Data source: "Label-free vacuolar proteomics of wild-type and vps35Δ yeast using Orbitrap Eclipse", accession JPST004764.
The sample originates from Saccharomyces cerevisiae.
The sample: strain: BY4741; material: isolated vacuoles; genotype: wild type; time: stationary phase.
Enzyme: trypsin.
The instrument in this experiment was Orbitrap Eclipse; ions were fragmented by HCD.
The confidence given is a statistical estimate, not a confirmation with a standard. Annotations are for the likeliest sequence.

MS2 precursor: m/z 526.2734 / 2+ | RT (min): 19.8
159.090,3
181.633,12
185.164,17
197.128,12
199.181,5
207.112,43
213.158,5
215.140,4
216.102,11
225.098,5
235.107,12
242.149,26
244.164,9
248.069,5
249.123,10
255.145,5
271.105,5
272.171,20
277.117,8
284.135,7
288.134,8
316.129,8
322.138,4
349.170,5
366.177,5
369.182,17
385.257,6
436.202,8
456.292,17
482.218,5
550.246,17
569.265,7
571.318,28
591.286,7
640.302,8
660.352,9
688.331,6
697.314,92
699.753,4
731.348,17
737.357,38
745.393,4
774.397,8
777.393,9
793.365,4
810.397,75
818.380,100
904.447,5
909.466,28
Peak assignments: y(3) +SDK = 349.170, y(4) +S = 436.202, y(5) +N = 550.246, y(6) +F = 697.314, y(7) +I = 810.397, y(8) +V = 909.466, b(3) +AAV = 242.149, y(7)-NH3 = 793.365
Ranking: {"AAVIFNSSDK": "secure"}
Modifications: none; Calculated monoisotopic mass: 1050.5346 Da; Mass error: -2.2 ppm; Intensity explained: 33%; Bond coverage: 6 of 9; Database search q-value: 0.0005; Organism: Saccharomyces cerevisiae; Order not fixed by the main ion series: S8-K10